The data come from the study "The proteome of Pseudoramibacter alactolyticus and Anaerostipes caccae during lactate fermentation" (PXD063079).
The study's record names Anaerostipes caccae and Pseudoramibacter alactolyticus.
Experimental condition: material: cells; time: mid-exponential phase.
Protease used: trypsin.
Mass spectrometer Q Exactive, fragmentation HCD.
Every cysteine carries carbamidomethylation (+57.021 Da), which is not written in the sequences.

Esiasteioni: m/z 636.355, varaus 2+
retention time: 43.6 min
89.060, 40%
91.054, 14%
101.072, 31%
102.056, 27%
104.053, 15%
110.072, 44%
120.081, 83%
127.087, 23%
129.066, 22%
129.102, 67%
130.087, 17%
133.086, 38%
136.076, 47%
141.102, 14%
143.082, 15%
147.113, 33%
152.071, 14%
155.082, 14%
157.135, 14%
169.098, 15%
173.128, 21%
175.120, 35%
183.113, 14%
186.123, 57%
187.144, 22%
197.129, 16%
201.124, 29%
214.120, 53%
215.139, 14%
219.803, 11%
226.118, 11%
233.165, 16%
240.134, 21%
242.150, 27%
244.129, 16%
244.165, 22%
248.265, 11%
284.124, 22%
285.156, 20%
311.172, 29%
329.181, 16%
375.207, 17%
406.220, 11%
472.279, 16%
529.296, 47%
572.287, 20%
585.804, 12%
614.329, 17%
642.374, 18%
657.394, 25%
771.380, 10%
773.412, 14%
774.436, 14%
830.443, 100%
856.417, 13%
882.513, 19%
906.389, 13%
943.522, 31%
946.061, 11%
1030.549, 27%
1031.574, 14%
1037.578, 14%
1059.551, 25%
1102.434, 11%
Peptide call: GALSLGMLGPEVK
Certainty: high, 99%
Runners-up: none found
Mods: none; Formula: C56H98N14O17S; Calculated monoisotopic mass: 1270.6955 Da; Share of listed intensity explained: 36%; Backbone bonds with an ion: 9 of 12; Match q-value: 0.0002; Protein: DUF2148 domain-containing protein (ANACAC_00048, B0M921); Protein's organism: Anaerostipes caccae; Precursor neutral mass: 1270.695 Da; Residues the ladder does not order: G1-A2, P10-V12
Matched peaks:
y1 147.113
y4 472.279
y5 529.296
y6 642.374
y7 773.412
y8 830.443
y9 943.522
y10 1030.549
b2 129.066
b3 242.150
b4 329.181
y1-H2O 129.102
y1-NH3 130.087
b4-H2O 311.172
a2 101.072
internal GPE 284.124
Imm-E 102.056
Imm-M 104.053